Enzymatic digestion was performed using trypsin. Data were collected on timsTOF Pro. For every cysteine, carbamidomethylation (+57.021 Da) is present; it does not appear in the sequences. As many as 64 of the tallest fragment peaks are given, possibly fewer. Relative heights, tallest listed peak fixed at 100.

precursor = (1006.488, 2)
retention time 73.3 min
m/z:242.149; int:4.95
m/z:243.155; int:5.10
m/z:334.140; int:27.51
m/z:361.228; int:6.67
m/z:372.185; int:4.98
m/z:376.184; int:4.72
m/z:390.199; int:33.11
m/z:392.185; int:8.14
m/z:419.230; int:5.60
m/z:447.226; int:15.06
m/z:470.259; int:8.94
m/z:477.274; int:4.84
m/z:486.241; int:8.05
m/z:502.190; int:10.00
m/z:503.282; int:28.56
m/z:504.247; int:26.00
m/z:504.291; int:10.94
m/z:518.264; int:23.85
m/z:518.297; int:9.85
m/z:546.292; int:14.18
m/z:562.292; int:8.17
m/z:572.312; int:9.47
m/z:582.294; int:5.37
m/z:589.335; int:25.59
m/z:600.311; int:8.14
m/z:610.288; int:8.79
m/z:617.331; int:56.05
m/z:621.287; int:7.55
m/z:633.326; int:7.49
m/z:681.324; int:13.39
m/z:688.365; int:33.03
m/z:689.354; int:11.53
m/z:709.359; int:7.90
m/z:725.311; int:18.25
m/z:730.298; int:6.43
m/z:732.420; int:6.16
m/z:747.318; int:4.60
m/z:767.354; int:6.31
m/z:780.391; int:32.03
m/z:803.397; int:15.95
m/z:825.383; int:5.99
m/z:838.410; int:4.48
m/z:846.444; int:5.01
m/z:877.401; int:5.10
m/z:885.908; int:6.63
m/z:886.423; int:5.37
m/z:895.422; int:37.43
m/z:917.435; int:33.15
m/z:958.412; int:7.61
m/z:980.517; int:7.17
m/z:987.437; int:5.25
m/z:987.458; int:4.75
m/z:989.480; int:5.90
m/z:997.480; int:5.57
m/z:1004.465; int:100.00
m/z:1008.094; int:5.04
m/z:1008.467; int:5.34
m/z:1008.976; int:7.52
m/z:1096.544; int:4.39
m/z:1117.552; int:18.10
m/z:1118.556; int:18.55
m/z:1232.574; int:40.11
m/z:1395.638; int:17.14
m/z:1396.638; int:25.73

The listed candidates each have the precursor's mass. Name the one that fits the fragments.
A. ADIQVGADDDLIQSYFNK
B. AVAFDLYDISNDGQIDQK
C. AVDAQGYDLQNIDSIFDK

The answer is B, AVAFDLYDISNDGQIDQK.

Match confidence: 99%
Explained peaks:
| m/z | ion |
|---|---|
| 242.149 | b3 |
| 334.140 | internal-AFD |
| 372.185 | y3-18 |
| 390.199 | y3 |
| 392.185 | internal-DLY |
| 447.226 | internal-AFDL |
| 486.241 | b5-18 |
| 503.282 | y4 |
| 504.247 | b5 |
| 589.335 | a6 |
| 617.331 | b6 |
| 688.365 | y6 |
| 780.391 | b7 |
| 803.397 | y7 |
| 885.908 | y15^2 |
| 895.422 | b8 |
| 917.435 | y8 |
| 987.437 | y9-17 |
| 997.480 | precursor-18^2 |
| 1004.465 | y9 |
| 1117.552 | y10 |
| 1118.556 | y10 isotope |
| 1232.574 | y11 |
| 1395.638 | y12 |
| 1396.638 | y12 isotope |